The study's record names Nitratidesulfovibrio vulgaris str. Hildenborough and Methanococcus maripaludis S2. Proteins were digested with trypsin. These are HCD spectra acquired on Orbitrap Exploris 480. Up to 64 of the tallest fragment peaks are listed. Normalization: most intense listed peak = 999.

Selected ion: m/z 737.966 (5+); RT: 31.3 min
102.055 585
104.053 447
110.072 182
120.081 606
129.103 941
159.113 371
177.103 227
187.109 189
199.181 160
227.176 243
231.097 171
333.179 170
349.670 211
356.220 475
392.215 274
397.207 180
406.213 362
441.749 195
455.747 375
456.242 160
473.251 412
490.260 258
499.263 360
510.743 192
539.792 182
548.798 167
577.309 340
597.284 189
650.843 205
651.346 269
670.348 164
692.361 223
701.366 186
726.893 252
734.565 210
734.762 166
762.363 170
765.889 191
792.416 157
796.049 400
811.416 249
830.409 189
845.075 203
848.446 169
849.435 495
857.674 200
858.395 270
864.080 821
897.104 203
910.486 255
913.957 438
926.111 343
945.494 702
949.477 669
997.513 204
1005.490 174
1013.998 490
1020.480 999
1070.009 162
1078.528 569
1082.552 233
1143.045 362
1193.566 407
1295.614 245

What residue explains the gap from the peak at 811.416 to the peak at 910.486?
The gap comes to 99.070. The residue that fits is valine (V), residue mass 99.068.

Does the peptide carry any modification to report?
Nope.

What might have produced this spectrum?
MKAEHTLVSVGFTEEEAENMLEKHPSELSVGEK [99%]

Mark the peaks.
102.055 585 imm(E)
104.053 447 imm(M)
110.072 182 imm(H)
120.081 606 imm(F)
129.103 941 y1-18
159.113 371 internal VS-28
177.103 227 n/a
187.109 189 internal VS
199.181 160 n/a
227.176 243 n/a
231.097 171 internal TE
333.179 170 y3
349.670 211 b6(2+)
356.220 475 n/a
392.215 274 n/a
397.207 180 b7-18(2+)
406.213 362 b7(2+)
441.749 195 n/a
455.747 375 b8(2+)
456.242 160 n/a
473.251 412 y9(2+)
490.260 258 b9-18(2+)
499.263 360 b9(2+)
510.743 192 n/a
539.792 182 b10-18(2+)
548.798 167 b10(2+)
577.309 340 b11(2+)
597.284 189 b5
650.843 205 b12(2+)
651.346 269 b12(2+) M+1
670.348 164 y12(2+)
692.361 223 b13-18(2+)
701.366 186 b13(2+)
726.893 252 y13(2+)
734.565 210 prec-17(5+)
734.762 166 prec-17(5+) M+1
762.363 170 y20(3+)
765.889 191 b14(2+)
792.416 157 y14(2+)
796.049 400 y21(3+)
811.416 249 b7
830.409 189 b15(2+)
845.075 203 y22(3+)
848.446 169 y8
849.435 495 y15(2+)
857.674 200 n/a
858.395 270 n/a
864.080 821 y23(3+)
897.104 203 y24(3+)
910.486 255 b8
913.957 438 y16(2+)
926.111 343 y25(3+)
945.494 702 y9
949.477 669 y17(2+)
997.513 204 b9
1005.490 174 y18-17(2+)
1013.998 490 y18(2+)
1020.480 999 n/a
1070.009 162 y19-17(2+)
1078.528 569 y19(2+)
1082.552 233 y10
1143.045 362 y20(2+)
1193.566 407 y21(2+)
1295.614 245 y23(2+)

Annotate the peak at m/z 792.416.
m/z 792.416 is assigned as y14(2+), that is, the last 14 residues (MLEKHPSELSVGEK), charge 2+.

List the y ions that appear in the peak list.
y3, y8, y9, y10, y12, y13, y14, y15, y16, y17, y18, y19, y20, y21, y22, y23, y24 and y25.

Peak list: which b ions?
b5, b6, b7, b8, b9, b10, b11, b12, b13, b14 and b15.